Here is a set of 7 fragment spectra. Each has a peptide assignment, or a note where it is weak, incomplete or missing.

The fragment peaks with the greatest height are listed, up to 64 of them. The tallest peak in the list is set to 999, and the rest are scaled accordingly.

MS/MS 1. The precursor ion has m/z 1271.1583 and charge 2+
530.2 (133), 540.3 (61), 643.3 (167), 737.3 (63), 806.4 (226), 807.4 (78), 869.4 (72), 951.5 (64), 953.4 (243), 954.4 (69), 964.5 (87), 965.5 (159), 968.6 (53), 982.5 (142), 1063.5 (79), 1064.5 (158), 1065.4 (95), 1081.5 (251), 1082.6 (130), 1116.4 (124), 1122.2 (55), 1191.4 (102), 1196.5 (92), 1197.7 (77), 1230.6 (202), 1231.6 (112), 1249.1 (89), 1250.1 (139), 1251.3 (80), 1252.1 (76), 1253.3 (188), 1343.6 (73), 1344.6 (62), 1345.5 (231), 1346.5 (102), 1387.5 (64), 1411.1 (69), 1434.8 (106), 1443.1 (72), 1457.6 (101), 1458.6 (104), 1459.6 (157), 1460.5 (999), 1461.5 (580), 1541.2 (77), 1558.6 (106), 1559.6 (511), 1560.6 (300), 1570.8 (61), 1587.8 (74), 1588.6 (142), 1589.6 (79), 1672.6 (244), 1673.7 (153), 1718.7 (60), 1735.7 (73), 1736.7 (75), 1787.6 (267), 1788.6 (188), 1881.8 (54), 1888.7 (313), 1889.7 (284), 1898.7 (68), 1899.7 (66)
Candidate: LANQLLTDLVDDNYFYLFDLK[+8.0142] 99%
Precursor error: +3.6 ppm
Bond coverage: 14 of 20
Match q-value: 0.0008
Source protein: Pre-mRNA-processing-splicing factor 8 (PRPF8, Q6P2Q9)
Observed mass: 2540.302 Da
Labelled peaks:
530.2 133 y4
540.3 61 b5
643.3 167 y5
737.3 63 b7-NH3
806.4 226 y6
807.4 78 y6 iso1
869.4 72 b8
951.5 64 n/a
953.4 243 y7
954.4 69 n/a
964.5 87 b9-H2O
965.5 159 b9-NH3
968.6 53 n/a
982.5 142 b9
1063.5 79 b10-H2O
1064.5 158 b10-NH3
1065.4 95 b10-NH3 iso1
1081.5 251 b10
1082.6 130 b10 iso1
1116.4 124 y8
1122.2 55 y18++
1191.4 102 n/a
1196.5 92 b11
1197.7 77 b11 iso1
1230.6 202 y9
1231.6 112 y9 iso1
1249.1 89 n/a
1250.1 139 n/a
1251.3 80 n/a
1252.1 76 n/a
1253.3 188 n/a
1343.6 73 n/a
1344.6 62 n/a
1345.5 231 y10
1346.5 102 y10 iso1
1387.5 64 n/a
1411.1 69 n/a
1434.8 106 n/a
1443.1 72 n/a
1457.6 101 n/a
1458.6 104 n/a
1459.6 157 n/a
1460.5 999 y11
1461.5 580 y11 iso1
1541.2 77 n/a
1558.6 106 n/a
1559.6 511 y12
1560.6 300 y12 iso1
1570.8 61 b14-H2O
1587.8 74 n/a
1588.6 142 b14
1589.6 79 b14 iso1
1672.6 244 y13
1673.7 153 y13 iso1
1718.7 60 b15-NH3
1735.7 73 b15
1736.7 75 b15 iso1
1787.6 267 y14
1788.6 188 y14 iso1
1881.8 54 b16-NH3
1888.7 313 y15
1889.7 284 y15 iso1
1898.7 68 b16
1899.7 66 b16 iso1

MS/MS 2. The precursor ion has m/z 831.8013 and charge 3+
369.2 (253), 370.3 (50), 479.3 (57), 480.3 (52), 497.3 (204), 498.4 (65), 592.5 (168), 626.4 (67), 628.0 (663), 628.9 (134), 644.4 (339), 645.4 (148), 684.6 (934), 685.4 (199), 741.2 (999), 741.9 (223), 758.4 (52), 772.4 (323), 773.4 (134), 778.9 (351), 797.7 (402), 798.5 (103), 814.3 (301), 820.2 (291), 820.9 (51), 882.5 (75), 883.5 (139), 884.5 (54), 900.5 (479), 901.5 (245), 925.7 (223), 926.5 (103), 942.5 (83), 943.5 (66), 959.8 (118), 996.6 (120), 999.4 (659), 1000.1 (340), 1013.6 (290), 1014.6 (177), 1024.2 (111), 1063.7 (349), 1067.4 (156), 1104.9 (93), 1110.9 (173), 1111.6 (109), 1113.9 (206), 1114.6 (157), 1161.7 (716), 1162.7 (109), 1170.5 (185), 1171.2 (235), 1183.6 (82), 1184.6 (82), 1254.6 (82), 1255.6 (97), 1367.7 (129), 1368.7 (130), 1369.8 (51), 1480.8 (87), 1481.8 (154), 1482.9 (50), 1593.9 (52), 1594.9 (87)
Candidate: AALSSQQQQQLALLLQQFQTLK[+8.0142] 99%
Precursor error: -0.9 ppm
Bond coverage: 13 of 21
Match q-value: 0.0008
Source protein: GRB10-interacting GYF protein 2 (GIGYF2, Q6Y7W6)
Observed mass: 2492.382 Da
Labelled peaks:
369.2 253 y3
370.3 50 y3 iso1
479.3 57 y4-H2O
480.3 52 n/a
497.3 204 y4
498.4 65 y4 iso1
592.5 168 b11++
626.4 67 y5-H2O
628.0 663 b12++
628.9 134 n/a
644.4 339 y5
645.4 148 y5 iso1
684.6 934 b13++
685.4 199 n/a
741.2 999 b14++
741.9 223 n/a
758.4 52 n/a
772.4 323 y6
773.4 134 y6 iso1
778.9 351 n/a
797.7 402 b15++
798.5 103 n/a
814.3 301 b8
820.2 291 n/a
820.9 51 n/a
882.5 75 y7-H2O
883.5 139 y7-NH3
884.5 54 y7-NH3 iso1
900.5 479 y7
901.5 245 y7 iso1
925.7 223 b17++
926.5 103 n/a
942.5 83 b9
943.5 66 n/a
959.8 118 n/a
996.6 120 y8-NH3
999.4 659 b18++
1000.1 340 n/a
1013.6 290 y8
1014.6 177 y8 iso1
1024.2 111 n/a
1063.7 349 n/a
1067.4 156 n/a
1104.9 93 n/a
1110.9 173 n/a
1111.6 109 n/a
1113.9 206 b20++
1114.6 157 n/a
1161.7 716 n/a
1162.7 109 n/a
1170.5 185 b21++
1171.2 235 n/a
1183.6 82 b11
1184.6 82 n/a
1254.6 82 b12
1255.6 97 n/a
1367.7 129 b13
1368.7 130 b13 iso1
1369.8 51 n/a
1480.8 87 b14
1481.8 154 n/a
1482.9 50 n/a
1593.9 52 b15
1594.9 87 n/a

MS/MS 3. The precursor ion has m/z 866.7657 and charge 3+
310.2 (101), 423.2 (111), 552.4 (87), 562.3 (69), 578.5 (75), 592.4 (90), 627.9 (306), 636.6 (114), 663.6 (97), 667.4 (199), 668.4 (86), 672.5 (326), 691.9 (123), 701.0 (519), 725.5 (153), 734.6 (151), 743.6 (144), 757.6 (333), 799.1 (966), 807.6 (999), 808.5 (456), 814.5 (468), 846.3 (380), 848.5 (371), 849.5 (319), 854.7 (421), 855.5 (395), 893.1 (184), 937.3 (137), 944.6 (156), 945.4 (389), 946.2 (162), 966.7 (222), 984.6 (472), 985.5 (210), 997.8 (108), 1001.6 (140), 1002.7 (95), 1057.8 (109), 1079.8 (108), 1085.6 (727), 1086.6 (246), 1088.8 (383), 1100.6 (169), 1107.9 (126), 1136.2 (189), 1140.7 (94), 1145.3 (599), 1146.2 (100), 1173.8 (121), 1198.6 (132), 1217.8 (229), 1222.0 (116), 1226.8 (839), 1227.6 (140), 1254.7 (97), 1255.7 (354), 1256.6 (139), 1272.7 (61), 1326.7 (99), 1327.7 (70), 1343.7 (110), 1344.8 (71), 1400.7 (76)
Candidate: DHMVLLEFVTAAGITHGMDELYK[+8.0142] 65%; alternatively AQLAKNAKTSSNGENVHLGSGDGQSK 20%
The fragments do not clearly separate these candidates.
Observed mass: 2597.275 Da
Labelled peaks for the first candidate:
310.2 101 n/a
423.2 111 n/a
552.4 87 n/a
562.3 69 n/a
578.5 75 b5-H2O
592.4 90 n/a
627.9 306 n/a
636.6 114 y11++
663.6 97 n/a
667.4 199 n/a
668.4 86 n/a
672.5 326 n/a
691.9 123 n/a
701.0 519 n/a
725.5 153 n/a
734.6 151 n/a
743.6 144 n/a
757.6 333 y14++
799.1 966 n/a
807.6 999 y15++
808.5 456 n/a
814.5 468 n/a
846.3 380 n/a
848.5 371 n/a
849.5 319 n/a
854.7 421 n/a
855.5 395 n/a
893.1 184 n/a
937.3 137 n/a
944.6 156 n/a
945.4 389 y17++
946.2 162 n/a
966.7 222 n/a
984.6 472 n/a
985.5 210 n/a
997.8 108 n/a
1001.6 140 n/a
1002.7 95 n/a
1057.8 109 n/a
1079.8 108 n/a
1085.6 727 n/a
1086.6 246 n/a
1088.8 383 n/a
1100.6 169 n/a
1107.9 126 n/a
1136.2 189 n/a
1140.7 94 n/a
1145.3 599 n/a
1146.2 100 n/a
1173.8 121 y21++
1198.6 132 n/a
1217.8 229 n/a
1222.0 116 n/a
1226.8 839 n/a
1227.6 140 n/a
1254.7 97 n/a
1255.7 354 n/a
1256.6 139 n/a
1272.7 61 n/a
1326.7 99 n/a
1327.7 70 n/a
1343.7 110 n/a
1344.8 71 n/a
1400.7 76 n/a

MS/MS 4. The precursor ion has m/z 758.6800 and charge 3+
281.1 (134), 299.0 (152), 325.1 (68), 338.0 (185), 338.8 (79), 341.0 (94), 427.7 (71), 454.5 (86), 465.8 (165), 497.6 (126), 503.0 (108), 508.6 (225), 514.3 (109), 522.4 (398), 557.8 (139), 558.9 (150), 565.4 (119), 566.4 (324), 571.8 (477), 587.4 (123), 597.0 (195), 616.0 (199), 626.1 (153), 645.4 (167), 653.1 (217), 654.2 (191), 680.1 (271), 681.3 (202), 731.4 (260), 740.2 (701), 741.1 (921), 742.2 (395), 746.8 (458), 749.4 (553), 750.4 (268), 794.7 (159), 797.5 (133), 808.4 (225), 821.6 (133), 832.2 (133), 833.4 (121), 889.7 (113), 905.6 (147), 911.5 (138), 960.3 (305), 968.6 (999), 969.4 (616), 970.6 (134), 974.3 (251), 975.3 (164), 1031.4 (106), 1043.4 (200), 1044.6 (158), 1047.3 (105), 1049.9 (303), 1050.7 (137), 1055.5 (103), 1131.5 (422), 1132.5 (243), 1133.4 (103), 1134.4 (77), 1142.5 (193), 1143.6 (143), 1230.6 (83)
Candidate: LHFQM[+15.9949]EQIVYC[+57.0215]QDQVYR isolated at M+1 55%; alternatively LHFQM[+15.9949]EQIVYC[+57.0215]QDQ[+0.9840]VYR 10%; alternatively LHFQM[+15.9949]EQIVYC[+57.0215]Q[+0.9840]DQVYR 5%; alternatively LHFQ[+0.9840]M[+15.9949]EQIVYC[+57.0215]QDQVYR 5%
Observed mass: 2273.018 Da (M+1 peak)
Labelled peaks for the first candidate:
281.1 134 n/a
299.0 152 n/a
325.1 68 n/a
338.0 185 y2
338.8 79 n/a
341.0 94 n/a
427.7 71 n/a
454.5 86 n/a
465.8 165 b7++
497.6 126 n/a
503.0 108 n/a
508.6 225 n/a
514.3 109 n/a
522.4 398 b8++
557.8 139 n/a
558.9 150 n/a
565.4 119 y4
566.4 324 y8++
571.8 477 b9++
587.4 123 n/a
597.0 195 n/a
616.0 199 y9++
626.1 153 n/a
645.4 167 n/a
653.1 217 n/a
654.2 191 n/a
680.1 271 n/a
681.3 202 n/a
731.4 260 n/a
740.2 701 n/a
741.1 921 n/a
742.2 395 n/a
746.8 458 n/a
749.4 553 n/a
750.4 268 n/a
794.7 159 n/a
797.5 133 b12++
808.4 225 y6
821.6 133 n/a
832.2 133 n/a
833.4 121 n/a
889.7 113 n/a
905.6 147 n/a
911.5 138 n/a
960.3 305 n/a
968.6 999 b15++ or y7
969.4 616 n/a
970.6 134 n/a
974.3 251 n/a
975.3 164 n/a
1031.4 106 n/a
1043.4 200 b8
1044.6 158 b8 iso1
1047.3 105 n/a
1049.9 303 b16++
1050.7 137 n/a
1055.5 103 n/a
1131.5 422 y8
1132.5 243 y8 iso1
1133.4 103 n/a
1134.4 77 n/a
1142.5 193 b9
1143.6 143 b9 iso1
1230.6 83 y9

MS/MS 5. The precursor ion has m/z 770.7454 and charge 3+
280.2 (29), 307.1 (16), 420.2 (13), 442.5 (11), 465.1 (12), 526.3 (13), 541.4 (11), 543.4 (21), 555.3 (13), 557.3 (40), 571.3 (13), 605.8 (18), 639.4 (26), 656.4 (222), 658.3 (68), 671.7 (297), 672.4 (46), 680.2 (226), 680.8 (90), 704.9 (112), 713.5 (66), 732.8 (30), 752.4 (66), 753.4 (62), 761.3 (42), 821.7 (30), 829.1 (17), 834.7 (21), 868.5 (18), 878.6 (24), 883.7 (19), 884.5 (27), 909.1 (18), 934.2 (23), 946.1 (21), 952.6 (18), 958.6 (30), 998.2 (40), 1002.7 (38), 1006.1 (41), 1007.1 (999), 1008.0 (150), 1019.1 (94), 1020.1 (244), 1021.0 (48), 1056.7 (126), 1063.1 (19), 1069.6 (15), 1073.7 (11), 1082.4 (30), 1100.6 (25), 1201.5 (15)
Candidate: [+26.0157]-ATVPC[+57.0215]LAEKLTSELITHIC[+57.0215]K 85%
Precursor error: +0.9 ppm
Bond coverage: 10 of 19
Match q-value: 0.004
Source protein: Interferon-induced GTP-binding protein Mx1 (MX1, P20591)
Observed mass: 2309.214 Da
Labelled peaks:
280.2 29 b3-H2O
307.1 16 n/a
420.2 13 n/a
442.5 11 n/a
465.1 12 n/a
526.3 13 n/a
541.4 11 n/a
543.4 21 n/a
555.3 13 n/a
557.3 40 y4
571.3 13 n/a
605.8 18 n/a
639.4 26 y16+++
656.4 222 n/a
658.3 68 y5
671.7 297 y17+++
672.4 46 n/a
680.2 226 n/a
680.8 90 n/a
704.9 112 b13-H2O++ or y18+++
713.5 66 n/a
732.8 30 n/a
752.4 66 n/a
753.4 62 n/a
761.3 42 n/a
821.7 30 n/a
829.1 17 n/a
834.7 21 n/a
868.5 18 n/a
878.6 24 y15++
883.7 19 n/a
884.5 27 y7
909.1 18 n/a
934.2 23 n/a
946.1 21 b17++
952.6 18 n/a
958.6 30 y16++
998.2 40 y17-H2O++
1002.7 38 b18++
1006.1 41 n/a
1007.1 999 y17++
1008.0 150 n/a
1019.1 94 n/a
1020.1 244 n/a
1021.0 48 n/a
1056.7 126 y18++
1063.1 19 n/a
1069.6 15 n/a
1073.7 11 n/a
1082.4 30 n/a
1100.6 25 y9
1201.5 15 n/a

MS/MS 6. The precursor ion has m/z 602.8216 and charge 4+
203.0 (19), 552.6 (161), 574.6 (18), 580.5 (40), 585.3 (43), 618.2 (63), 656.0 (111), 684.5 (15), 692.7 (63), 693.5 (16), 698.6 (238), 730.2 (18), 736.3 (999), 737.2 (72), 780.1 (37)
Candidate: AMLQLLQDKDTYSWLLK[+57.0215]ER 15%; alternatively AMLQLLQDK[+57.0215]DTYSWLLKER 10%; alternatively AMLQLLQDKDTYSWLLKE[+57.0215]R 5%
The site of the modification is ambiguous.
Observed mass: 2407.257 Da
Labelled peaks for the first candidate:
203.0 19 b2
552.6 161 n/a
574.6 18 n/a
580.5 40 y13+++
585.3 43 y4-NH3
618.2 63 n/a
656.0 111 y15+++
684.5 15 n/a
692.7 63 n/a
693.5 16 n/a
698.6 238 y16+++
730.2 18 n/a
736.3 999 y17+++
737.2 72 n/a
780.1 37 y18+++

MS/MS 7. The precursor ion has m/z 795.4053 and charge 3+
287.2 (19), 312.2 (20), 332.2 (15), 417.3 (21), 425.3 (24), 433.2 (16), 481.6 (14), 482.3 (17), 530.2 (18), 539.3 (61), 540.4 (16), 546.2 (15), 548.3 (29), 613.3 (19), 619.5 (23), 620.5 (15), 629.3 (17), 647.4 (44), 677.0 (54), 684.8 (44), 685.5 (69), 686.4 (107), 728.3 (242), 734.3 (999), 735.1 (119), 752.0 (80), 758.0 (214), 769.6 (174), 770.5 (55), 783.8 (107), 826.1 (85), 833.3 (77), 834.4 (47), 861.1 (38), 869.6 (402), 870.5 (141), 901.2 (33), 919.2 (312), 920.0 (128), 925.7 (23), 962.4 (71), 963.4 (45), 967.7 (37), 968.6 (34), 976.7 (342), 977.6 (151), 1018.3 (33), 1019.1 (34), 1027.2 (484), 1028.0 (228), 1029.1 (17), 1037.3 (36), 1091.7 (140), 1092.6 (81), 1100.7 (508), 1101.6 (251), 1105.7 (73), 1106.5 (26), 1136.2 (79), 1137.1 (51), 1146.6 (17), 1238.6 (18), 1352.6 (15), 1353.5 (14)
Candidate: LAFTDVSIK[+57.0215]NFEEFFNLHR 90%
Precursor error: -0.8 ppm
Bond coverage: 17 of 18
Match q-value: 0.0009
Source protein: Interferon-induced GTP-binding protein Mx1 (MX1, P20591)
Observed mass: 2383.194 Da
Labelled peaks:
287.2 19 n/a
312.2 20 y2
332.2 15 n/a
417.3 21 y6++
425.3 24 y3
433.2 16 b4
481.6 14 n/a
482.3 17 n/a
530.2 18 n/a
539.3 61 y4
540.4 16 y4 iso1
546.2 15 n/a
548.3 29 b5
613.3 19 n/a
619.5 23 n/a
620.5 15 n/a
629.3 17 n/a
647.4 44 n/a
677.0 54 y10++
684.8 44 n/a
685.5 69 n/a
686.4 107 y5
728.3 242 y17-H2O+++ or y17-NH3+++
734.3 999 b7
735.1 119 n/a
752.0 80 n/a
758.0 214 y18+++
769.6 174 y11++
770.5 55 n/a
783.8 107 n/a
826.1 85 y12++
833.3 77 y6
834.4 47 y6 iso1
861.1 38 n/a
869.6 402 y13++
870.5 141 n/a
901.2 33 n/a
919.2 312 y14++
920.0 128 n/a
925.7 23 n/a
962.4 71 y7
963.4 45 y7 iso1
967.7 37 n/a
968.6 34 n/a
976.7 342 y15++
977.6 151 n/a
1018.3 33 n/a
1019.1 34 n/a
1027.2 484 y16++
1028.0 228 n/a
1029.1 17 n/a
1037.3 36 b17++
1091.7 140 y17-H2O++ or y8
1092.6 81 n/a
1100.7 508 y17++
1101.6 251 n/a
1105.7 73 b18++
1106.5 26 n/a
1136.2 79 y18++
1137.1 51 n/a
1146.6 17 b10
1238.6 18 y9
1352.6 15 y10
1353.5 14 y10 iso1

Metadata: Species: Homo sapiens. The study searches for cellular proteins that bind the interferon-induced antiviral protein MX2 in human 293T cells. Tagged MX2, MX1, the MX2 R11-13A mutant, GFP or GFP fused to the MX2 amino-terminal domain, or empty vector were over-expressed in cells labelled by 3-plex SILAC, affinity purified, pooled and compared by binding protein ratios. Cleaved with trypsin. The data come from LTQ Orbitrap Velos. Fragment masses are of low resolution, good to about 0.5 m/z.